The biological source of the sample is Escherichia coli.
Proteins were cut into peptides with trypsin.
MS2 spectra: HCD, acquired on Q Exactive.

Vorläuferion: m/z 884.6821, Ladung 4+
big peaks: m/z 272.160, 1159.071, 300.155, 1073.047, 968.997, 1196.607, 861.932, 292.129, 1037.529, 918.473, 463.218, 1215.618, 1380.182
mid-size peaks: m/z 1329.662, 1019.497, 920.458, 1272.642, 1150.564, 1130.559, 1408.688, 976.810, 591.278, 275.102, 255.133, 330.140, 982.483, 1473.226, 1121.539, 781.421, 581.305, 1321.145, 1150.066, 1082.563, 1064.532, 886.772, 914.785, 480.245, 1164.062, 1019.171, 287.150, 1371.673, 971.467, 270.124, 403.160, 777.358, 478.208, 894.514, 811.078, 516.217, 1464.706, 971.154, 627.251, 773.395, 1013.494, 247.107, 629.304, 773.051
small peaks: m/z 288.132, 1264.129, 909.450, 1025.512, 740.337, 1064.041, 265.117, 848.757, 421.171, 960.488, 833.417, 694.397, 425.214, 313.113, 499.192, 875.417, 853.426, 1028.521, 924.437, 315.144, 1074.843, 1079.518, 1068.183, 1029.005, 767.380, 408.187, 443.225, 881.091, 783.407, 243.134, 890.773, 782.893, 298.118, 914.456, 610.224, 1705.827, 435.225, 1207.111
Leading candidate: (cam)-LEYQWTNNIGDAHTIGTRPDNGMLSLGVSYR, moderate
Neutral mass: 3534.699 Da
Annotated peaks: internal WT-H2O at 270.124 | a2 at 272.160 | internal QW-CO at 287.150 | internal WT at 288.132 | internal YQ at 292.129 | b2 at 300.155 | internal QW at 315.144 | internal TNN at 330.140 | internal EYQ-H2O at 403.160 | y3-NH3 at 408.187 | internal EYQ at 421.171 | y3 at 425.214 | a3 at 435.225 | internal TNNI at 443.225 | b3 at 463.218 | internal YQW at 478.208 | internal WTNN at 516.217 | y5 at 581.305 | b4 at 591.278 | y22^3 at 773.051 | b5 at 777.358 | y7 at 781.421 | y14^2 at 782.893 | y15^2 at 833.417 | y24^3 at 848.757 | y16-NH3^2 at 853.426 | y16^2 at 861.932 | y25^3 at 886.772 | y17^2 at 918.473 | y26^3 at 920.458 | y18-NH3^2 at 960.488 | y18^2 at 968.997 | y27^3 at 982.483 | y19-H2O^2 at 1028.521 | y19-NH3^2 at 1029.005 | y19^2 at 1037.529 | y20-H2O^2 at 1064.041 | y20^2 at 1073.047 | y29^3 at 1079.518 | y10 at 1082.563 | y21^2 at 1130.559 | y22-H2O^2 at 1150.066 | y22-NH3^2 at 1150.564 | y22^2 at 1159.071 | y11 at 1196.607 | y23-NH3^2 at 1207.111 | y23^2 at 1215.618 | y24-NH3^2 at 1264.129 | y24^2 at 1272.642 | y25-NH3^2 at 1321.145 | y25^2 at 1329.662 | y26-NH3^2 at 1371.673 | y26^2 at 1380.182 | y13 at 1408.688 | y27-NH3^2 at 1464.706 | y27^2 at 1473.226 | y16-NH3 at 1705.827